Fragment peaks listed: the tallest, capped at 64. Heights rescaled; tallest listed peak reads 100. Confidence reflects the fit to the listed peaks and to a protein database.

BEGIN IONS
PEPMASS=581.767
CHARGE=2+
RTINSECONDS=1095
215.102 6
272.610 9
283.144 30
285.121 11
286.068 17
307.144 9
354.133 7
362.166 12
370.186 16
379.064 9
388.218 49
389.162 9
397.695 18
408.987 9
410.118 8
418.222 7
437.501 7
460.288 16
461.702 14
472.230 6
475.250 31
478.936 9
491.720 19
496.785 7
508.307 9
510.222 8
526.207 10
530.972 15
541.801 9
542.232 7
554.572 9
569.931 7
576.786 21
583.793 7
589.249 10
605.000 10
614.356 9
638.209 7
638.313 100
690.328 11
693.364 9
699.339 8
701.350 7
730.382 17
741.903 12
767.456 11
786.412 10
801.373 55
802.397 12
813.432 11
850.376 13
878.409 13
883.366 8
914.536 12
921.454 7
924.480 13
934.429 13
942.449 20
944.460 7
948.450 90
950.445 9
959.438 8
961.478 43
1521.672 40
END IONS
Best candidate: DVFYYSPSGK [highly likely, 90%]
Formula: C55H75N11O17; Intensity explained: 33%; Cleavages seen: 5 of 9; From protein: Methyl-CpG-binding domain protein 3 (MBD3, O95983); Protein's organism: Homo sapiens; Measured neutral mass: 1161.519 Da; Order not shown by the fragments: D1-V2, P7-K10
Ions assigned: 638.313 is y6, 948.450 is y8, 801.373 is y7, 388.218 is y4, 475.250 is y5, 362.166 is b3, 215.102 is b2

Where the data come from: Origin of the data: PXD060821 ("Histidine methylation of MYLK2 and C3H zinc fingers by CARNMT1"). Species listed for the study: Caenorhabditis elegans and Homo sapiens. Recorded for this sample: strain: Flp-In T-REx 293 (HEK293-derived). Enzyme used for proteolysis: trypsin. Measured on timsTOF Pro.